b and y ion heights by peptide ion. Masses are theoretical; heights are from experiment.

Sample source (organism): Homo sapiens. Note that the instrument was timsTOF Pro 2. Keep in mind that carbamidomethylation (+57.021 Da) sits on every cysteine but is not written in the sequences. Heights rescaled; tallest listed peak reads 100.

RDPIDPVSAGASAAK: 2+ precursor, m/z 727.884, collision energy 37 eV
272.135 / 96 = b(2)
376.219 / 91 = y(4)
482.272 / 91 = b(4)
575.315 / 43 = y(7)
597.299 / 83 = b(5)
761.415 / 100 = y(9)
793.420 / 71 = b(7)
858.468 / 68 = y(10)
951.489 / 71 = b(9)
1079.548 / 57 = b(11)
1166.580 / 41 = b(12)
1183.632 / 54 = y(13)

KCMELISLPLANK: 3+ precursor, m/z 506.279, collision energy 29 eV
261.156 / 23 = y(2)
271.668 / 45 = y(5)(2+)
332.193 / 17 = y(3)
388.196 / 13 = b(6)(2+)
420.173 / 19 = b(3)
431.712 / 26 = b(7)(2+)
445.277 / 23 = y(4)
542.330 / 100 = y(5)
549.216 / 22 = b(4)
655.414 / 35 = y(6)
662.300 / 23 = b(5)
742.446 / 49 = y(7)
775.384 / 14 = b(6)
855.530 / 43 = y(8)
862.416 / 21 = b(7)

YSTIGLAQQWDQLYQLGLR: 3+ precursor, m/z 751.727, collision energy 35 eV
345.224 / 57 = y(3)
352.150 / 44 = b(3)
458.309 / 57 = y(4)
465.234 / 40 = b(4)
586.367 / 73 = y(5)
635.340 / 31 = b(6)
646.343 / 15 = y(10)(2+)
706.377 / 71 = b(7)
749.430 / 49 = y(6)
809.920 / 100 = y(13)(2+)
834.436 / 35 = b(8)
862.515 / 37 = y(7)
894.973 / 52 = y(15)(2+)
962.494 / 31 = b(9)
990.573 / 41 = y(8)
1105.600 / 68 = y(9)
1291.679 / 24 = y(10)
1391.659 / 26 = b(12)
1419.738 / 31 = y(11)

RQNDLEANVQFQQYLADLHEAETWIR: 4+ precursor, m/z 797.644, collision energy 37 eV
474.282 / 69 = y(3)
520.760 / 100 = b(9)(2+)
521.259 / 69 = y(8)(2+)
584.789 / 71 = b(10)(2+)
627.321 / 45 = b(5)
658.323 / 75 = b(11)(2+)
704.373 / 68 = y(5)
727.375 / 47 = y(12)(2+)
756.363 / 76 = b(6)
827.401 / 79 = b(7)
941.444 / 55 = b(8)
1010.500 / 62 = y(16)(2+)
1040.512 / 73 = b(9)
1041.511 / 45 = y(8)
1074.529 / 62 = y(17)(2+)
1168.571 / 56 = b(10)

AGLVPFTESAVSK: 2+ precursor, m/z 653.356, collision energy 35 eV
242.150 / 27 = b(3)
333.213 / 30 = y(3)
341.218 / 61 = b(4)
404.250 / 26 = y(4)
438.271 / 33 = b(5)
491.282 / 26 = y(5)
721.373 / 20 = y(7)
868.441 / 10 = y(8)
965.494 / 100 = y(9)

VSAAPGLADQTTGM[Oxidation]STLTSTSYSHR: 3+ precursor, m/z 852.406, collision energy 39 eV
258.145 / 72 = b(3)
312.178 / 30 = y(2)
329.182 / 81 = b(4)
469.720 / 59 = y(8)(2+)
483.256 / 39 = b(6)
526.262 / 52 = y(9)(2+)
562.273 / 44 = y(4)
596.340 / 74 = b(7)
649.305 / 39 = y(5)
667.377 / 81 = b(8)
750.353 / 41 = y(6)
772.854 / 66 = y(14)(2+)
782.404 / 54 = b(9)
837.385 / 78 = y(7)
910.463 / 47 = b(10)
938.433 / 30 = y(8)
944.921 / 100 = y(17)(2+)
1051.517 / 20 = y(9)
1114.018 / 50 = y(21)(2+)
1169.580 / 14 = b(13)
1185.056 / 61 = y(23)(2+)
1228.572 / 52 = y(24)(2+)
1544.701 / 38 = y(14)

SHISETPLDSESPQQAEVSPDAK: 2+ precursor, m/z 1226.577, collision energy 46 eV
430.230 / 34 = y(4)
517.262 / 100 = y(5)
655.305 / 40 = b(6)
816.410 / 41 = y(8)
980.468 / 54 = b(9)